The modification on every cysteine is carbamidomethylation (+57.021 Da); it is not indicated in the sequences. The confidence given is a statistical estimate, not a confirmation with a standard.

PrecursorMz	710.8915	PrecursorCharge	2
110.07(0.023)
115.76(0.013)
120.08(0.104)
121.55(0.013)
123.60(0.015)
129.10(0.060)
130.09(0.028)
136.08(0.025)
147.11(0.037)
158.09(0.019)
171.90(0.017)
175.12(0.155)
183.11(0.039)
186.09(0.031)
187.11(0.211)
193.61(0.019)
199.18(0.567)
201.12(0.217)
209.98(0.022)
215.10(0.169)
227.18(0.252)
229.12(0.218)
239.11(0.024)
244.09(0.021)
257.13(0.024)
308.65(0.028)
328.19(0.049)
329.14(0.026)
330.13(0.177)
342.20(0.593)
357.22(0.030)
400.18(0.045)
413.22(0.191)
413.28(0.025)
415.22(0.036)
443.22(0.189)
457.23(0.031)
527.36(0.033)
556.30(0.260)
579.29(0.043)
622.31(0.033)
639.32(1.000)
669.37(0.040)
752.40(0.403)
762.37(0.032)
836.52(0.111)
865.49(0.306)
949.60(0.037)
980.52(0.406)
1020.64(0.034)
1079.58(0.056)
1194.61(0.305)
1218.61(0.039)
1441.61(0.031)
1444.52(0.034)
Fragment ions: 110.07 immonium H; 158.09 y1-NH3; 175.12 y1; 187.11 int DV-CO; 199.18 a2; 201.12 int ID-CO; 215.10 int DV; 227.18 b2; 229.12 int ID; 239.11 int TH; 328.19 int IDV; 330.13 int DVD; 342.20 b3; 413.22 y3; 443.22 int IDVD; 556.30 b5; 639.32 y5; 669.37 b6; 752.40 y6; 865.49 y7; 980.52 y8; 1079.58 y9; 1194.61 y10
Putative peptide: IIDVDILPETHR
Match probability: 0.99
Error: -2.6 ppm
Taxon: Homo sapiens
Precursor neutral mass: 1419.768 Da
Stretches of unproven order: P8-E9, T10-H11

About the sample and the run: Material from Homo sapiens was analysed. These are HCD spectra.